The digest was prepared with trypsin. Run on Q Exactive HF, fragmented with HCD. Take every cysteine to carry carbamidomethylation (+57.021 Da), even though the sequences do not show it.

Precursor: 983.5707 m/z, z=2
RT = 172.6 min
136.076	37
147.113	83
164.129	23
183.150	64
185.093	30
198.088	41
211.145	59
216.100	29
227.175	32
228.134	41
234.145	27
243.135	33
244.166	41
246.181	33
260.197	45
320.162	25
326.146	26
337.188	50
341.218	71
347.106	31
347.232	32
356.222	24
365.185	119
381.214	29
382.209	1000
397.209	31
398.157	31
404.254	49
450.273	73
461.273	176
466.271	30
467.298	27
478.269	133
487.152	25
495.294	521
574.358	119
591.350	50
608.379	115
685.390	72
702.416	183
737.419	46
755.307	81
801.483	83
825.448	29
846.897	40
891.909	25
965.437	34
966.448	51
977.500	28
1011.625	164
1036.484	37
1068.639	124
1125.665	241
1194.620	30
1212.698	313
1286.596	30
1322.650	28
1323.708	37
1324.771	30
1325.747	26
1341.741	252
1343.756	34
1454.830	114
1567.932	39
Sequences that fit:
* (ac)-EVKLLESGGPLVQLGGSLK | low
* EVK(ac)LLESGGPLVQLGGSLK | low
The doubt is over which residue is modified.
Assigned peaks under the best match: 147.113 = y1 | 260.197 = y2 | 347.232 = y3 | 404.254 = y4 | 461.273 = y5 | 574.358 = y6 | 702.416 = y7 | 801.483 = y8 | 1011.625 = y10 | 1068.639 = y11 | 1125.665 = y12 | 1212.698 = y13 | 1341.741 = y14 | 1454.830 = y15 | 1567.932 = y16 | 685.390 = y7-17 | 381.214 = b3-18 | 737.419 = b6-17 | 243.135 = a2 | 183.150 = PL-28 internal | 211.145 = PL internal | 227.175 = LL internal | 228.134 = VQ internal | 341.218 = LVQ internal | 356.222 = LLE internal | 608.379 = PLVQLG internal